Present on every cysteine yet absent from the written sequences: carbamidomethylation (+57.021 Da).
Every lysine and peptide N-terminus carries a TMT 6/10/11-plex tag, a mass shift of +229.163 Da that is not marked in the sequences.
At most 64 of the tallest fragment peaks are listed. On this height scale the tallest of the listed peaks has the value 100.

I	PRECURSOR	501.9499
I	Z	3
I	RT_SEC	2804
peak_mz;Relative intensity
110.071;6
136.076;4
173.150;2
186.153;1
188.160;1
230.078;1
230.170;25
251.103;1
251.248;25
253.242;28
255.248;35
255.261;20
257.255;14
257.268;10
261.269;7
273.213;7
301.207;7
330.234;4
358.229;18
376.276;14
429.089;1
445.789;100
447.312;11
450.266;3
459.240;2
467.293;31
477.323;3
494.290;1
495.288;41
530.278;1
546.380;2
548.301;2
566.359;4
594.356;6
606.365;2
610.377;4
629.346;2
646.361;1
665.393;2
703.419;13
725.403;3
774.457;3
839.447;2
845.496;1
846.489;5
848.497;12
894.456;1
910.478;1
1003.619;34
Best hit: QHVANDYAK - 0.99
Monoisotopic mass: 1502.8247 Da; Mass error: +2.1 ppm; Matched intensity: 34%; Bond coverage: 8 of 8; Source protein: Alpha-mannosidase (A0A3Q2E2J6); Protein positions: 394-402; Organism: Cyprinodon variegatus; Order not fixed by the main ion series: none
Explained peaks:
mz,ion
110.071,imm H
136.076,imm Y
230.170,intact tag
330.234,a1
358.229,b1
376.276,y1
447.312,y2
467.293,a2
495.288,b2
566.359,a3
594.356,b3
610.377,y3
665.393,b4
725.403,y4
839.447,y5
894.456,b6
910.478,y6

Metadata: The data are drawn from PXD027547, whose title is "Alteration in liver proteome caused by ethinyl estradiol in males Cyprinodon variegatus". The specimen is from Cyprinodon variegatus. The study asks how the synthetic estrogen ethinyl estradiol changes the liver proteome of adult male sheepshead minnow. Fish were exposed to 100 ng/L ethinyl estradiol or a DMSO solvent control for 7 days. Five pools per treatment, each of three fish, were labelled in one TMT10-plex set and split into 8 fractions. The proteins had been digested by trypsin. The mass spectrometer was LTQ Orbitrap Elite.